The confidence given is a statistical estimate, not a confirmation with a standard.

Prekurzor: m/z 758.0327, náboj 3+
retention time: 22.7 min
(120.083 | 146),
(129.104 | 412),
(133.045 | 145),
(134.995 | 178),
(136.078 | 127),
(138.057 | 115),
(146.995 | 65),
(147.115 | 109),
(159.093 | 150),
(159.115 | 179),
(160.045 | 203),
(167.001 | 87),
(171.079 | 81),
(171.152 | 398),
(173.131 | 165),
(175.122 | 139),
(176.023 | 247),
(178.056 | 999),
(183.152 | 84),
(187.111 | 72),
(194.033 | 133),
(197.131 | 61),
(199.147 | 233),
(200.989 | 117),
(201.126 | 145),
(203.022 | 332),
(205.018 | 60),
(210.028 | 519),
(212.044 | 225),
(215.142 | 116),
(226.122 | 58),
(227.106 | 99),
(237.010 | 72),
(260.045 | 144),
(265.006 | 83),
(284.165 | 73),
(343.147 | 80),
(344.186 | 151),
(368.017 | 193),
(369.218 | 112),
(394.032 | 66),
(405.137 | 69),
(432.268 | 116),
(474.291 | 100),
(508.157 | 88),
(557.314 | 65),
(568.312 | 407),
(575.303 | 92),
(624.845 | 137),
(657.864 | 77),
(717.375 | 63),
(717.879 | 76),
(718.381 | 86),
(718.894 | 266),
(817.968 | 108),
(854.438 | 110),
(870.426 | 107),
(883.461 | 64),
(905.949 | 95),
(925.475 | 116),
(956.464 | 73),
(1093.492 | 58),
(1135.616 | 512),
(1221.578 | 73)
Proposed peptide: LSC[Carbamidomethyl]TASGFNIKDDYMHWVK
Posterior probability: 90%
Close rivals: none in contention
PTMs: carbamidomethylation on C3
Calculated mass: 2271.0453 Da
Precursor error: +13.6 ppm
Matched intensity: 20%
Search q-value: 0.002
Residues whose order the peaks leave open: L1-S2, S6-I10, D12-H16, W17-V18
Peak identities: {"120.083": "F immonium", "129.104": "y1-H2O", "133.045": "C(cam) immonium", "136.078": "Y immonium", "147.115": "y1", "159.093": "W immonium", "173.131": "a2", "201.126": "b2", "343.147": "b3-H2O", "432.268": "y3", "870.426": "y14^2", "905.949": "y15^2", "956.464": "y16^2", "1093.492": "y8", "1221.578": "y9"}

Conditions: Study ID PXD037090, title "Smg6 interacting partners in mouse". Organism: Mus musculus. Cleavage enzyme: trypsin. Instrument: LTQ Orbitrap Elite; fragmentation: HCD.